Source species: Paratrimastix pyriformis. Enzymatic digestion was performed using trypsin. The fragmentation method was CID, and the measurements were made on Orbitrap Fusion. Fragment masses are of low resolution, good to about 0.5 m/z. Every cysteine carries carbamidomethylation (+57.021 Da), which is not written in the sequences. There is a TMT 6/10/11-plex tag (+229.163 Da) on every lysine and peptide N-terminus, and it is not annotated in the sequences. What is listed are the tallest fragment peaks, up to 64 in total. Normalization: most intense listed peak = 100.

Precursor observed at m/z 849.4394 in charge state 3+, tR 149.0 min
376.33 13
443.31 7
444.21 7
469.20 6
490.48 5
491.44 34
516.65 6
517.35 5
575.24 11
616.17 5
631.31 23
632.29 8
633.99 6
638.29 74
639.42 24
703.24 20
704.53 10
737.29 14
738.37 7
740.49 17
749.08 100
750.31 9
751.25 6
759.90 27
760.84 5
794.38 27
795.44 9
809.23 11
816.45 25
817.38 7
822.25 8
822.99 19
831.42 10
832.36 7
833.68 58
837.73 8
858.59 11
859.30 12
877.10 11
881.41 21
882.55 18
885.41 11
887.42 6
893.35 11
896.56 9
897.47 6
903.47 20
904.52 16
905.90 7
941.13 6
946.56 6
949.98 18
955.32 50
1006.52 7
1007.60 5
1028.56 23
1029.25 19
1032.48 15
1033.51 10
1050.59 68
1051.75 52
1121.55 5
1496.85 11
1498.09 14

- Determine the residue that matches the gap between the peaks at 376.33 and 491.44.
  Peak-to-peak difference 115.11; matches aspartate (D), residue mass 115.03.

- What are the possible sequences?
  DVMQLSFPDQQFSGVFDK
Estimated probability: 99%
Close rivals: n/a

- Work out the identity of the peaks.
  376.33: y1, 491.44: y2, 638.29: y3, 737.29: y4, 794.38: y5, 881.41: y6, 1028.56: y7, 1496.85: y11, 749.08: y11++, 822.25: y12++, 444.21: b2, 575.24: b3, 703.24: b4, 816.45: b5, 903.47: b6, 1050.59: b7, 759.90: b11++, 833.68: b12++, 877.10: b13++, 905.90: b14++, 955.32: b15++, 633.99: y9-H2O++, 885.41: b6-H2O, 1032.48: b7-H2O, 896.56: b14-H2O++, 639.42: y3 isotope, 738.37: y4 isotope, 795.44: y5 isotope, 817.38: b5 isotope, 1051.75: b7 isotope

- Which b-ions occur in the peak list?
  b2, b3, b4, b5, b6, b7, b11, b12, b13, b14 and b15.

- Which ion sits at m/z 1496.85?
  The annotation at m/z 1496.85 is y11, which stands for the last 11 residues (PDQQFSGVFDK), charge 1+.